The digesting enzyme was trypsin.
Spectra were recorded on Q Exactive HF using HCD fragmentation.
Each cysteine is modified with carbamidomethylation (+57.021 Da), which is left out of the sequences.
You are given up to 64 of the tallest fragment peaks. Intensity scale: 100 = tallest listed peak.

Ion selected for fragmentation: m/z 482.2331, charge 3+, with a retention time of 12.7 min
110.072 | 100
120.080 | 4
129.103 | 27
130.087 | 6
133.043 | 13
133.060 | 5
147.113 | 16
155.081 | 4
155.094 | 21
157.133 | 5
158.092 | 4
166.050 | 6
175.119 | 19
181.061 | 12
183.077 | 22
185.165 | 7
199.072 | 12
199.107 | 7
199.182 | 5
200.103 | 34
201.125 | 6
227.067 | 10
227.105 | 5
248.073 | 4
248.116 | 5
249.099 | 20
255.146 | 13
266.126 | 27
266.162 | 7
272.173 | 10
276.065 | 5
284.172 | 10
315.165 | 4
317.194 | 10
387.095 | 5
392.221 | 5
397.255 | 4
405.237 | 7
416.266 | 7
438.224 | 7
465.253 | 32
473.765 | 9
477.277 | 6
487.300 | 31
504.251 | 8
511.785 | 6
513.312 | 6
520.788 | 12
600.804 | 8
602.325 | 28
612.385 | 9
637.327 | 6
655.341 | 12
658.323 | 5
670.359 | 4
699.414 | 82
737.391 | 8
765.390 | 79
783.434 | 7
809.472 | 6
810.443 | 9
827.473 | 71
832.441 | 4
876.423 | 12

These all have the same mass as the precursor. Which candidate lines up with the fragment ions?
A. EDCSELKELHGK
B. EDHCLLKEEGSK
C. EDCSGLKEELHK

C, which is EDCSGLKEELHK. b and y ion matches: 5 for A, 3 for B and 10 for C.

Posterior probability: 0.99
Annotated peaks: imm. H (110.07); y1-H2O (129.10); y1-NH3 (130.09); imm. C(cam) (133.04); y1 (147.11); b2-H2O (227.07); y2-H2O (266.16); y2 (284.17); b3-H2O (387.10); y6(2+) (392.22); y3 (397.26); y8(2+) (477.28); y9-H2O(2+) (511.79); y9(2+) (520.79); y10(2+) (600.80); y5-H2O (637.33); y5 (655.34); y11(2+) (658.32); y6 (783.43)
Probably mixed in: HQSVQLPR (2+), giving y1 (175.12); b2 (266.13); y2 (272.17); y4 (513.31); y5 (612.39); y6 (699.41); y7 (827.47)